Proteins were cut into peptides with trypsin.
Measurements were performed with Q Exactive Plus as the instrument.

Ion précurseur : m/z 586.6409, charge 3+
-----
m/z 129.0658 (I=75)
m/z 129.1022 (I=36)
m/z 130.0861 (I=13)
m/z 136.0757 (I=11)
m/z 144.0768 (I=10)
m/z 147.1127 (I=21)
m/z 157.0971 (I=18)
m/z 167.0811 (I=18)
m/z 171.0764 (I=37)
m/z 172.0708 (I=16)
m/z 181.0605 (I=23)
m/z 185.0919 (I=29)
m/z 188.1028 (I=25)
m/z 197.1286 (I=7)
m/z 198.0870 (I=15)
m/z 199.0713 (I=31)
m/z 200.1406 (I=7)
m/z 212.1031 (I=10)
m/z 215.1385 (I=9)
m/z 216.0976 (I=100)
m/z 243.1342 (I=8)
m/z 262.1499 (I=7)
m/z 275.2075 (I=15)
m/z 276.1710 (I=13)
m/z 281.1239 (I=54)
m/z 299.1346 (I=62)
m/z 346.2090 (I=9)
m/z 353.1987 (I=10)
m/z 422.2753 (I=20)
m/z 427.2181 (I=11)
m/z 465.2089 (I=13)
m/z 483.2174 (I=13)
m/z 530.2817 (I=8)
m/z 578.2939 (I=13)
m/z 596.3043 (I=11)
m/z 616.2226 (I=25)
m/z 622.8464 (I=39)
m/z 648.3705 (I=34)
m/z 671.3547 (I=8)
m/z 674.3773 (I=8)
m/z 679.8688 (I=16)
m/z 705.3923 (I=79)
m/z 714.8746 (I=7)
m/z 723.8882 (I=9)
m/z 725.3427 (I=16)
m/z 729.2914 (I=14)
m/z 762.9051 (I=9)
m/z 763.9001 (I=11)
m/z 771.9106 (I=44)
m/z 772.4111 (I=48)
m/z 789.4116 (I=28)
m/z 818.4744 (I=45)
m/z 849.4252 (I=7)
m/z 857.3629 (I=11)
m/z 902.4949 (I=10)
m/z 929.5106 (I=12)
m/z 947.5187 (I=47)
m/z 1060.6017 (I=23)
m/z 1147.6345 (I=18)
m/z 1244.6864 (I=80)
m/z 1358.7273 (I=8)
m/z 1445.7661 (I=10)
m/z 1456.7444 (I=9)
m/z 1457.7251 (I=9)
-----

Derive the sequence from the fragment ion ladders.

Converting the precursor at m/z 586.6409 (3+) to neutral mass gives 1756.901 Da.

y ions, from the C-terminus, starting at water plus a proton (19.018):
y1 147.1127: +128.0949 = K
y2 275.2075: +128.0948 = K
y3 422.2753: +147.0678 = F
y5 648.3705: +226.0952 = a gap that fits E + P (order open)
y6 705.3923: +57.0218 = G
y7 818.4744: +113.0821 = L/I
y8 947.5187: +129.0443 = E
y9 1060.6017: +113.0830 = L/I
y10 1147.6345: +87.0328 = S
y11 1244.6864: +97.0519 = P
y12 1358.7273: +114.0409 = N
y13 1445.7661: +87.0388 = S
From the last y ion up to MH+: 312.14 = residues not identified by this step

These steps get as far as <312.14>SNPSLELG<226.0952>FKK, leaving the gaps open. L stands for leucine or isoleucine, which have the same mass.

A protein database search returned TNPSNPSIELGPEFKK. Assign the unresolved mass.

312.14 Da is TNP, whose residues add up to 312.143.
226.0952 Da is PE, whose residues add up to 226.095.
The peptide's calculated mass is 1756.900 Da.

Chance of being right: 99%
Fragment assignments: y1 at 147.1127; y2 at 275.2075; y3 at 422.2753; y5 at 648.3705; y6 at 705.3923; y6 2+ at 353.1987; y7 at 818.4744; y8 at 947.5187; y9 at 1060.6017; y10 at 1147.6345; y11 at 1244.6864; y11 2+ at 622.8464; y12 at 1358.7273; y12 2+ at 679.8688; y13 at 1445.7661; y14 2+ at 771.9106; b2 at 216.0976; y1-H2O at 129.1022; y1-NH3 at 130.0861; y8-H2O at 929.5106; y12-NH3 2+ at 671.3547; y13-NH3 2+ at 714.8746; y14-H2O 2+ at 762.9051; b2-H2O at 198.0870; b2-NH3 at 199.0713; a2 at 188.1028; int(PS-CO) at 157.0971; int(PS-H2O) at 167.0811; int(PS) at 185.0919; int(NP) at 212.1031; int(IE-CO) at 215.1385; int(IE) at 243.1342; int(FK) at 276.1710; int(NPS-H2O) at 281.1239; int(NPS) at 299.1346; int(PSIE) at 427.2181; int(PSNPS) at 483.2174; int(PSNPSI) at 596.3043; y14 2+ isotope at 772.4111